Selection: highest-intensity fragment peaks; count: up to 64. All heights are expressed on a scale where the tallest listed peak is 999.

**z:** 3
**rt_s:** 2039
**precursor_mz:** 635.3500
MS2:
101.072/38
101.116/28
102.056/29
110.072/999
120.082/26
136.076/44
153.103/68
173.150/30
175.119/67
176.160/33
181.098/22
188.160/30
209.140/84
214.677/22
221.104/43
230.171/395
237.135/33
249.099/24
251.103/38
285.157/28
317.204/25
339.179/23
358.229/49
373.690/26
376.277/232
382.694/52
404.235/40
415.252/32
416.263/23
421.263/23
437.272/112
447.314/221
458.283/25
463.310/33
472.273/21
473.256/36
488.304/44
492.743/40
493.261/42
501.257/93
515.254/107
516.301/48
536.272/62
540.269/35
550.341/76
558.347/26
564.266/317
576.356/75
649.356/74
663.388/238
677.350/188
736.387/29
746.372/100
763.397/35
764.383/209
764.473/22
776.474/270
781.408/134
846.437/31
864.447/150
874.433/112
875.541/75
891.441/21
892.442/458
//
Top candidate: (tmt)-SSC(cam)ISQHVISEAK(tmt)
Match probability: 99%
Molecular formula: C75[13C]8H140N20[15N]2O26S
Mass error: +2.2 ppm
Explained intensity: 74%
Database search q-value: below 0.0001
Measured neutral mass: 1903.028 Da
Residues the ladder does not order: none
Peak labels: imm(H) at 110.072 | b6 at 892.442 | tag ion at 230.171 | b3 at 564.266 | y5 at 776.474 | y4 at 663.388 | y1 at 376.277 | y2 at 447.314 | b5 at 764.383 | b4 at 677.350 | a6 at 864.447 | b6-H2O at 874.433 | b7(2+) at 515.254 | b5-H2O at 746.372 | int. HV-CO at 209.140 | y6 at 875.541 | y3 at 576.356 | a4 at 649.356 | a3 at 536.272 | b2 at 404.235 | imm(Q) at 101.072 | int. HV at 237.135 | imm(E) at 102.056 | a5 at 736.387 | y3-H2O at 558.347 | b1 at 317.204

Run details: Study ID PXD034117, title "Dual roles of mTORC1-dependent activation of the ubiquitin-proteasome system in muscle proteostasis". Sample from Mus musculus. Experimental condition: material: skeletal muscle. Digest: trypsin. The peptides were measured on Q Exactive HF.